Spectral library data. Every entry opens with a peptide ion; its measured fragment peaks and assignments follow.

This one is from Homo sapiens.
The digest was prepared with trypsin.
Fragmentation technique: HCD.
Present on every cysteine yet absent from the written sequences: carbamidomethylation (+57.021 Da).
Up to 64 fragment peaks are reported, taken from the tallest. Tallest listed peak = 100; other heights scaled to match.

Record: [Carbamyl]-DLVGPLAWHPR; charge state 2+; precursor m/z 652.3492
110.072 <10.20> H immonium
120.082 <4.79>
127.087 <5.56> int(GP-CO)
129.103 <3.33>
133.087 <3.05>
136.076 <4.22>
141.102 <4.20>
155.081 <8.52> int(GP)
169.098 <11.22>
173.129 <35.91>
175.091 <4.23>
175.119 <15.17> y1
183.150 <14.64> int(PL-CO)
201.124 <37.06>
203.084 <5.16>
211.144 <12.44> int(PL)
222.971 <3.52>
222.994 <8.61>
226.119 <5.10>
229.118 <4.25>
242.151 <3.85>
244.130 <8.90> a2
268.165 <3.23> int(GPL)
272.125 <64.50> b2
272.168 <30.59>
282.180 <4.56> int(PLA)
292.130 <8.78>
320.124 <4.63>
329.157 <4.24>
332.160 <10.69>
343.200 <3.01> a3
371.192 <10.05> b3
409.231 <14.53> y3
430.206 <11.79>
438.747 <9.87> y7++
467.256 <11.99> y8++
529.412 <2.97>
543.286 <18.79>
595.311 <16.58> y4
596.325 <4.05>
605.321 <3.50> int(PLAWH)
627.379 <3.41>
634.355 <2.96>
642.359 <14.03>
643.346 <3.54> prec-H2O++
662.348 <3.42>
666.347 <24.50> y5
747.422 <17.21>
773.397 <19.57>
779.424 <4.55>
833.484 <9.15>
835.476 <3.66>
860.501 <15.45>
869.565 <3.27>
876.485 <31.84> y7
902.436 <19.71>
916.477 <4.50> y8-NH3
933.505 <100.00> y8
1023.565 <17.53>
1032.577 <11.06> y9
1033.470 <20.61>
1094.601 <14.15>
1104.516 <27.88>
1105.501 <7.06>
Estimated confidence: 99%

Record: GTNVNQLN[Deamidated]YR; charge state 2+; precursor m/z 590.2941
113.072 <2.94>
131.082 <5.86> a2
141.067 <10.64> b2-H2O
158.094 <1.31> y1-NH3
159.077 <6.88> b2
169.098 <5.12>
175.120 <8.73> y1
186.125 <19.24> int(NV-CO)
198.089 <2.70> int(TN-H2O)
214.119 <6.07> int(NV)
216.099 <2.87> int(TN)
226.156 <2.75>
227.116 <2.39>
235.109 <2.42>
243.110 <5.71> int(NQ)
244.167 <19.76>
245.126 <2.26> a3
255.110 <22.08> b3-H2O
256.093 <1.31> b3-NH3
265.131 <2.37>
273.120 <24.50> b3
309.158 <2.59>
321.156 <4.47> y2-NH3
326.184 <5.50>
327.166 <5.01>
338.184 <82.67> y2
344.195 <13.24> a4
354.180 <3.02> b4-H2O
372.190 <8.39> b4
404.702 <1.19> y6++
406.174 <3.17>
424.186 <3.40>
434.170 <1.45>
453.212 <20.15> y3
469.208 <4.12> b5-NH3
486.237 <2.53> b5
565.313 <3.24>
566.295 <18.40> y4
572.779 <1.40>
573.274 <1.39>
576.275 <1.20>
579.255 <1.31>
580.247 <2.55>
581.792 <1.20>
597.271 <2.97> b6-NH3
614.291 <1.37> b6
676.346 <3.48>
677.329 <6.48> y5-NH3
693.364 <2.94>
694.355 <27.00> y5
710.355 <1.20> b7-NH3
773.359 <2.12>
774.349 <2.94>
790.383 <2.51>
791.374 <12.83> y6-NH3
807.412 <10.33>
808.398 <100.00> y6
818.387 <3.39>
819.372 <2.77>
906.478 <2.19>
907.469 <25.34> y7
917.449 <5.69>
1004.487 <3.72> y8-NH3
1021.508 <13.44> y8
Estimated confidence: 99%

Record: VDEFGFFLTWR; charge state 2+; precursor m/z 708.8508
102.054 <5.68> E immonium
117.091 <6.32>
120.080 <19.75> F immonium
129.101 <2.11>
133.086 <7.73>
161.117 <2.64>
169.096 <3.55>
175.118 <7.82> y1
187.107 <15.55> a2
215.102 <42.85> b2
217.081 <2.74> int(DE-CO)
231.112 <3.05>
245.076 <14.55> int(DE)
249.122 <8.09> int(EF-CO)
259.107 <2.76> int(EF-H2O)
277.116 <2.26> int(EF)
277.216 <2.42>
316.150 <3.29> a3
344.144 <26.68> b3
352.167 <3.80>
361.197 <7.53> y2
392.144 <5.67> int(DEF)
445.215 <3.62> y3-NH3
446.192 <2.66>
449.165 <3.61> int(DEFG)
462.244 <13.67> y3
575.328 <20.86> y4
596.239 <3.02>
722.395 <45.65> y5
762.008 <2.37>
796.234 <2.71>
796.810 <3.39>
817.657 <2.04>
837.990 <2.18>
847.393 <1.99>
859.324 <2.57>
859.788 <2.65>
868.682 <2.21>
869.463 <27.03> y6
875.088 <2.24>
875.976 <3.39>
883.343 <2.09>
894.012 <2.09>
895.191 <1.98>
899.376 <2.12>
918.337 <2.21>
918.542 <2.06>
926.484 <100.00> y7
929.250 <2.95>
933.304 <1.98>
943.942 <2.22>
953.668 <2.37>
969.351 <2.39>
992.198 <2.44>
1006.225 <2.22>
1073.554 <57.08> y8
1097.579 <3.16>
1140.465 <2.29>
1169.808 <2.08>
1184.588 <4.87> y9-H2O
1202.594 <26.22> y9
1287.186 <2.16>
1317.621 <37.01> y10
1340.871 <2.21>
Estimated confidence: 99%

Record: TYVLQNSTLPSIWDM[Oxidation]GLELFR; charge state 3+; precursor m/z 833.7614
101.071 <30.91> Q immonium
102.055 <30.66> E immonium
110.071 <13.34>
120.081 <100.00> F immonium
127.087 <7.68>
129.102 <53.56>
130.065 <11.28>
136.076 <53.52> Y immonium
143.117 <8.07> int(GL-CO)
147.113 <32.03>
157.133 <11.81>
159.091 <69.78> W immonium
167.082 <11.11> int(PS-H2O)
171.076 <14.29> int(ST-H2O)
171.113 <9.07> int(GL)
173.129 <15.04>
175.119 <60.01> y1
185.092 <34.57> int(PS)
185.164 <16.36>
187.144 <39.14> int(TL-CO)
189.088 <7.90> int(ST)
199.182 <10.16>
200.139 <7.93>
215.139 <51.27> int(TL)
237.123 <60.01> a2
242.112 <11.81>
242.149 <11.35> int(LQ)
249.160 <10.41>
260.196 <10.47>
265.118 <76.81> b2
280.166 <11.24> int(LPS-H2O)
284.125 <10.53>
298.178 <8.39> int(LPS)
314.208 <15.06>
322.186 <15.62> y2
340.188 <8.75>
364.186 <40.97> b3
435.269 <12.88> y3
460.003 <8.52>
551.277 <9.56>
564.313 <27.73> y4
565.307 <8.12>
591.786 <8.31> y9++
592.283 <8.56> y9++ 13C
600.287 <8.86>
686.166 <9.71>
719.352 <10.34>
726.604 <9.55>
734.422 <25.61> y6
740.368 <27.88> y12++
740.859 <12.87>
817.442 <11.29>
835.467 <12.54>
881.446 <34.59> y7
899.421 <9.46>
907.445 <9.27> b8
932.465 <39.77>
946.505 <11.20>
996.487 <54.35> y8
1020.504 <10.49>
1118.554 <46.88> y9-CH4SO
1182.547 <35.52> y9
1415.698 <12.21>
1479.714 <12.95> y12
Estimated confidence: 99%

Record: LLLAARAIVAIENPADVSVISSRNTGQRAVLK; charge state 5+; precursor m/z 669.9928
136.076 <18.35>
147.113 <17.85> y1
157.134 <9.11>
199.181 <58.94> a2
201.124 <13.83> int(IS)
227.176 <43.12> b2
383.755 <8.66>
461.320 <13.35> b9++
496.838 <14.18> b10++
504.813 <10.78>
572.337 <13.40> y16+++
642.364 <17.68>
648.039 <15.20>
658.878 <17.38> y12++
666.020 <11.61>
666.711 <100.00> y19+++
677.548 <8.91>
678.305 <9.16>
679.363 <8.70>
695.461 <20.21>
699.405 <19.84>
704.729 <38.99> y20+++
708.386 <16.94>
709.473 <11.63> b7
711.075 <9.02>
715.421 <23.38> y13++
742.076 <14.12>
742.398 <14.28>
748.066 <8.67>
764.955 <16.22> y14++
766.490 <35.67>
776.696 <18.93>
776.949 <8.89>
785.439 <13.17> y22+++
808.465 <60.64> y15++
809.456 <13.44>
822.564 <13.22> b8
839.421 <8.83>
846.974 <8.65>
858.007 <15.81> y16++
879.590 <17.25>
880.582 <17.13>
889.971 <23.30>
890.461 <19.19>
915.520 <48.46> y17++
917.467 <9.13>
922.638 <9.51>
924.426 <8.42>
951.037 <49.07> y18++
970.909 <11.58>
992.656 <41.97> b10
993.674 <13.50>
999.560 <69.87> y19++
1056.572 <37.43> y20++
1057.095 <18.88>
1062.065 <12.10>
1105.754 <12.76> b11
1112.594 <13.93> y21-NH3++
1121.116 <12.25> y21++
1126.615 <15.41>
1127.100 <13.96>
1170.856 <8.76>
1740.596 <11.24>
1864.078 <8.32>
Estimated confidence: 99%